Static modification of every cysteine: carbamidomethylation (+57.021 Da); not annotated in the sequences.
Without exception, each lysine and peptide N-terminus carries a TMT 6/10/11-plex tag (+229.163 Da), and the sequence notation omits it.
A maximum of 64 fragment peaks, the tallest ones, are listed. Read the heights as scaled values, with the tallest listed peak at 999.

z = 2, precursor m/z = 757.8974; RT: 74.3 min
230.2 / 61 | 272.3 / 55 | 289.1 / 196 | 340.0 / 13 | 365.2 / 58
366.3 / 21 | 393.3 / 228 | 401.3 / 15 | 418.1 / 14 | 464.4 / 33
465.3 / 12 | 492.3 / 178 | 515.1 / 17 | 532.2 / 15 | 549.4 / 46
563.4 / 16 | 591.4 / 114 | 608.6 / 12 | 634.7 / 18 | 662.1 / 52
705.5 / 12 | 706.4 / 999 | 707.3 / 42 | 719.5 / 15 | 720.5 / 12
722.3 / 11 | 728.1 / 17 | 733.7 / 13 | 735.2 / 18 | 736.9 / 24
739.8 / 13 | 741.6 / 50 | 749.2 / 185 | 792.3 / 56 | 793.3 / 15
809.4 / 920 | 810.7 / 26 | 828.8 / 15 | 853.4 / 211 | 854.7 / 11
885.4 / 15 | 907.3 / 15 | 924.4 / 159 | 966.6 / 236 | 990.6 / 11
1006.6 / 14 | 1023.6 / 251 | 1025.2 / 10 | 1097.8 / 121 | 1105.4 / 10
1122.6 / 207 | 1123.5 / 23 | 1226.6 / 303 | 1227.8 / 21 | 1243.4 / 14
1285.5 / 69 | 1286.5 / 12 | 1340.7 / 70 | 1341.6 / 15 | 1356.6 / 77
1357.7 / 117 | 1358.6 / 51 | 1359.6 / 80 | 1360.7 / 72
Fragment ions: y2 289.1, a1 365.2, b1 393.3, a2 464.4, b2 492.3, y4 549.4, b3 591.4, b4 706.4, b4 iso1 707.3, p-18^2 749.2, y6 809.4, b5 853.4, y7 924.4, b6 966.6, y8 1023.6, b7 1097.8, y9 1122.6, y9 iso1 1123.5, b8 1226.6, b9 1340.7, b9 iso1 1341.6
Best candidate: YVVDFLMENR - confident, 99%
PTMs: only the fixed ones; Elemental formula: C66[13C]4H108N15[15N]O19S; Precursor error: +0.0 ppm; Cleavages seen: 9 of 9; Source protein: Translation initiation factor eIF2B subunit gamma (Eif2b3, B1AUN2); Protein positions: 210-219; Taxon: Mus musculus; Neutral mass: 1513.780 Da; Stretches of unproven order: none

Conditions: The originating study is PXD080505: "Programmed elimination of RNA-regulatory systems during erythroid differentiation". The study's record names Homo sapiens and Mus musculus. enzyme=trypsin. The technique used to fragment the peptides was CID. Fragment masses are of low resolution, good to about 0.5 m/z.